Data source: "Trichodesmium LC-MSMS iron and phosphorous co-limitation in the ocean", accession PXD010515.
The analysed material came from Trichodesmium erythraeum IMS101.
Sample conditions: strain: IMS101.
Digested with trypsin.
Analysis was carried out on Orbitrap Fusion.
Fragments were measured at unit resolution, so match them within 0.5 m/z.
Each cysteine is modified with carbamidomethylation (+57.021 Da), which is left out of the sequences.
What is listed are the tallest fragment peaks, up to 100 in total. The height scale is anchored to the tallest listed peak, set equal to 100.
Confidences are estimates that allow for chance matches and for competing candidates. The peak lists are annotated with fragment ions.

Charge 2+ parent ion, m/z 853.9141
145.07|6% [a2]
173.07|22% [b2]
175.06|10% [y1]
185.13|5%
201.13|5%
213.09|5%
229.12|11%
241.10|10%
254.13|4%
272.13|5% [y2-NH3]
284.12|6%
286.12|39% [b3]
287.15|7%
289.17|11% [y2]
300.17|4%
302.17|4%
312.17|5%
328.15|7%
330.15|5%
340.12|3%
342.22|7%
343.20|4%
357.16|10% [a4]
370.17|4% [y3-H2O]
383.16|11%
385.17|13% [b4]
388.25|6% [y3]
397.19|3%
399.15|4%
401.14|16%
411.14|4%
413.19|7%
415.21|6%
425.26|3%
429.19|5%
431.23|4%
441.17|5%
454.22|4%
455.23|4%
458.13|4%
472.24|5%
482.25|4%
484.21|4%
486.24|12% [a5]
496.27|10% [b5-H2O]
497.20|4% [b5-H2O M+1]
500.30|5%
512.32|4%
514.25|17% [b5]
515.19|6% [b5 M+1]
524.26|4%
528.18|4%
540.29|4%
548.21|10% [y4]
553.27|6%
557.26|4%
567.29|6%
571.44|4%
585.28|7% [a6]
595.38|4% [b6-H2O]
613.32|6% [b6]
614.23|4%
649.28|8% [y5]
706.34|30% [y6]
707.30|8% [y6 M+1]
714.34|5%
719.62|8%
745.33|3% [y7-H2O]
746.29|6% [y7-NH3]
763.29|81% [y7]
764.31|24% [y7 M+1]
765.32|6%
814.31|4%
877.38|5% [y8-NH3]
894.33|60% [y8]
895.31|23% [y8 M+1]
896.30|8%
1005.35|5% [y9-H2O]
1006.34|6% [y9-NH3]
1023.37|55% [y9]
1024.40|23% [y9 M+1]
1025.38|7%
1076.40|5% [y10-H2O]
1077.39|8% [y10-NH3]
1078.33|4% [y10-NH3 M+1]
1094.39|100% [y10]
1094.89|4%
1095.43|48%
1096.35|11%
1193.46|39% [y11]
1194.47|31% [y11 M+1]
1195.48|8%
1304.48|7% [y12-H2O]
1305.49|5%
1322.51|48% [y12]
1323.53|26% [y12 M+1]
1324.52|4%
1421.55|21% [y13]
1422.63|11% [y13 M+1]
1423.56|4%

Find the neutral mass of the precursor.
From (m/z − 1.00728) × 2 we get 1705.814 Da.

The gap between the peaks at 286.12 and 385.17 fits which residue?
The peaks are 99.05 apart, matching valine (V) with residue mass 99.07.

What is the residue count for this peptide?
Length: 16 residues.

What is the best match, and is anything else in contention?
TAIVEVAEMGGTCVNR
P(correct): 99%

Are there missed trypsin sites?
No, none.

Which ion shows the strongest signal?
The peak at m/z 1094.39 comes from y10, that is, the last 10 residues (AEMGGTCVNR), charge 1+.

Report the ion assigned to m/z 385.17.
Ion b4 is the peak at m/z 385.17: the first 4 residues (TAIV), charge 1+.

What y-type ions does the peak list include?
y1, y2, y3, y4, y5, y6, y7, y8, y9, y10, y11, y12 and y13.